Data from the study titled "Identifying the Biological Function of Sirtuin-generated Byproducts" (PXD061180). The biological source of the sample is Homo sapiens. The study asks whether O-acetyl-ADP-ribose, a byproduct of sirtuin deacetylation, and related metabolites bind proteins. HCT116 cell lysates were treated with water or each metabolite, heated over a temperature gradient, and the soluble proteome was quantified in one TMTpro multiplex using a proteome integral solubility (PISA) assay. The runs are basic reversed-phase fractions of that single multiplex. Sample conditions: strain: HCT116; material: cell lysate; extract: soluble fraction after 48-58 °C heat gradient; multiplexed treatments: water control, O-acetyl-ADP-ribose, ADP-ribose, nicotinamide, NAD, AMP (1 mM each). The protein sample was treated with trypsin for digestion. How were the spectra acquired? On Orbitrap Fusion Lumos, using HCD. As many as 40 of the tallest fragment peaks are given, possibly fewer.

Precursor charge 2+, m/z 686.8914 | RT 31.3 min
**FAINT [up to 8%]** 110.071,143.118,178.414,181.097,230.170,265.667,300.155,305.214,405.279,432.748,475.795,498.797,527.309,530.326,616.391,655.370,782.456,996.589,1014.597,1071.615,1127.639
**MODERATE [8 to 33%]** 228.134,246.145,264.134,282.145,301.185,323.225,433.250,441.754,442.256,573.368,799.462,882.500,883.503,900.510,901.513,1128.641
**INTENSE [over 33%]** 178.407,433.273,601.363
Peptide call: (tmtpro)-QPAPTTIGGLN
Posterior probability: 99%
Other possibilities: none found
Chemical formula: C54[13C]7H102N14[15N]2O19; Explained intensity: 48%; Backbone bonds with an ion: 6 of 10; Source protein: Microtubule-associated protein 4 (MAP4, P27816); Residues: 727-737; Organism: Homo sapiens
Matched peaks: y2-H2O (228.13), y2 (246.15), PTT-H2O internal (282.15), PTT internal (300.16), tag ion (305.21), a1 (405.28), b1 (433.27), b2 (530.33), a3 (573.37), b3 (601.36), b5 (799.46), b6-H2O (882.50), b6 (900.51), b9 (1127.64)